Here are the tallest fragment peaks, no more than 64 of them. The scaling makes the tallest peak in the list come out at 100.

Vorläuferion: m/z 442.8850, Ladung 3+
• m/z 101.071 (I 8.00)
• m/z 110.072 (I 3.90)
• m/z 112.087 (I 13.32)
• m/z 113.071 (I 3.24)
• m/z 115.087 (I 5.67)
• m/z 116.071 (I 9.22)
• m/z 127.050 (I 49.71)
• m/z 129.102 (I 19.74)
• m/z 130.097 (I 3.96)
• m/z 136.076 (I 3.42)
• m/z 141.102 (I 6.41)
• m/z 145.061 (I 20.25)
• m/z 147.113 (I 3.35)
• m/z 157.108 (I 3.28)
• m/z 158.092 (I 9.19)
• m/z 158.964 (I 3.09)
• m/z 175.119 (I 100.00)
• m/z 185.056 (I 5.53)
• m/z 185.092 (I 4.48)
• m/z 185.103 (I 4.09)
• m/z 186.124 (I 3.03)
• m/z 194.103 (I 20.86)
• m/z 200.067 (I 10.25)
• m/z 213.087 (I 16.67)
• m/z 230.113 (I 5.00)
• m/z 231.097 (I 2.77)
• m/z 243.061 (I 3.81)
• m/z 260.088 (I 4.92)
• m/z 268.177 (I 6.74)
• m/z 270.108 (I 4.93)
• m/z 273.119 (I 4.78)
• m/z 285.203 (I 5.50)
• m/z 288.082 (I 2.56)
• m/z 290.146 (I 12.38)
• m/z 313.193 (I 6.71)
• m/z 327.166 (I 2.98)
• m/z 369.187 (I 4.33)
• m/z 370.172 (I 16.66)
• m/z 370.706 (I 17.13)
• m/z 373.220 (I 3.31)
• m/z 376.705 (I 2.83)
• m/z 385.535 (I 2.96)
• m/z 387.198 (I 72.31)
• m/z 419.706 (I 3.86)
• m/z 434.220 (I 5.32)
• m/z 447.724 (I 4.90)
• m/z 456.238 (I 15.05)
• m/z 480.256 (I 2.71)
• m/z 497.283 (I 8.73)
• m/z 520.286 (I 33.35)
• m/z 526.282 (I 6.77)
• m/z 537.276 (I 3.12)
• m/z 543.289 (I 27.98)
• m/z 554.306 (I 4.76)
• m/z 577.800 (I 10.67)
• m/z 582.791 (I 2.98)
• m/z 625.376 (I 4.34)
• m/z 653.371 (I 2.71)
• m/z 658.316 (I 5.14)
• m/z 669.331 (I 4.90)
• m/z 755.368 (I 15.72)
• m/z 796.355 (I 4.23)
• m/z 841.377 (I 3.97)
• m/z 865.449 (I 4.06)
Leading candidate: [Carbamidomethyl]-DDKRPDGVPDR 0.85
Mods: carbamidomethylation on the N-terminus | Theoretical neutral mass: 1325.6324 Da | Precursor error: +0.6 ppm | Backbone bonds with an ion: 10 of 10 | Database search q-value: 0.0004 | Residues whose order the peaks leave open: none
Fragment matches:
* 112.087 = Imm-R-NH3
* 145.061 = a(1)
* 157.108 = y(1)-H2O
* 158.092 = y(1)-NH3
* 175.119 = y(1)
* 185.092 = internal PD-CO
* 194.103 = y(3)(2+)
* 213.087 = internal PD
* 260.088 = a(2)
* 270.108 = internal PDG
* 273.119 = y(2)-NH3
* 285.203 = internal KR
* 288.082 = b(2)
* 290.146 = y(2)
* 369.187 = y(3)-H2O
* 370.172 = y(3)-NH3
* 385.535 = y(10)(3+)
* 387.198 = y(3)
* 447.724 = y(8)-NH3(2+)
* 456.238 = y(8)(2+)
* 497.283 = internal DKRP
* 520.286 = y(9)(2+)
* 543.289 = y(5)
* 577.800 = y(10)(2+)
* 658.316 = y(6)
* 669.331 = b(5)
* 755.368 = y(7)
* 841.377 = b(7)

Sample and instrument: The analysed material came from Rattus norvegicus. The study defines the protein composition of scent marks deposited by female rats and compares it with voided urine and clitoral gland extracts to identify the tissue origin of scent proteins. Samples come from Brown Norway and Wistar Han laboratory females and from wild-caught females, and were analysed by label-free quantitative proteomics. Sample details: method: nanoLC-MS/MS, data-dependent acquisition, label-free. The enzyme used for digestion was trypsin.